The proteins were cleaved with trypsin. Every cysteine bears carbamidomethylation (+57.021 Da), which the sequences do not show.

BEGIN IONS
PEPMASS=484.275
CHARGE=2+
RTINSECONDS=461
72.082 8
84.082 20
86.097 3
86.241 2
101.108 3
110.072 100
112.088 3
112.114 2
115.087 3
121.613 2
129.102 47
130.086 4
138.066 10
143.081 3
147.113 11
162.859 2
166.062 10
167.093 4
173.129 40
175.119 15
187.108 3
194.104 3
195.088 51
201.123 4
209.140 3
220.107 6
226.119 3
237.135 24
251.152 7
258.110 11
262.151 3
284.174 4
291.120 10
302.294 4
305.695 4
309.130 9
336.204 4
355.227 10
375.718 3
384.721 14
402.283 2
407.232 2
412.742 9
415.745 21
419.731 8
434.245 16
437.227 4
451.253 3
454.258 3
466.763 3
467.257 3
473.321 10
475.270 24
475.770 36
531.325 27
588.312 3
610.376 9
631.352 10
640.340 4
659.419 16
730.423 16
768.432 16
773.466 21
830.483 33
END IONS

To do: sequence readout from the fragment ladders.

The precursor is at m/z 484.275, its charge is 2+, and its neutral mass is 966.535 Da.

y ions in order from the C-terminus, measured from water plus a proton (19.018):
y1 175.119: +156.101 = R
y2 262.151: +87.032 = S
y ion 531.325: +269.174 = a gap that may be L/I + R (this step gives no order)
y ion 659.419: +128.094 = K
y ion 773.466: +114.047 = N
y ion 830.483: +57.017 = G
Intact peptide (MH+) less the final y ion: 137.06 = H

Here is the b series, read from the N-terminus and starting from a proton (1.007):
b2 195.088: +194.081 = a gap that may be G + H (this step gives no order)
b3 309.130: +114.042 = N
b4 437.227: +128.097 = K

Result: HGNK{269.174}SR, incomplete where a mass is shown.

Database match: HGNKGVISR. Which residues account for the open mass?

- GVI: calculated 269.174, observed 269.174
Calculated mass 966.536 Da; observed 966.535 Da.

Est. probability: 99%
Peak identities: [(72.08, "imm. V"), (84.08, "imm. K-NH3"), (86.10, "imm. L/I"), (101.11, "imm. K"), (110.07, "imm. H"), (112.09, "imm. R-NH3"), (167.09, "a2"), (173.13, "int. IS-CO"), (175.12, "y1"), (195.09, "b2"), (201.12, "int. IS"), (262.15, "y2"), (291.12, "b3-H2O"), (309.13, "b3"), (407.23, "y8-NH3++"), (415.75, "y8++"), (437.23, "b4"), (475.27, "p-H2O++"), (531.33, "y5"), (659.42, "y6"), (773.47, "y7"), (830.48, "y8")]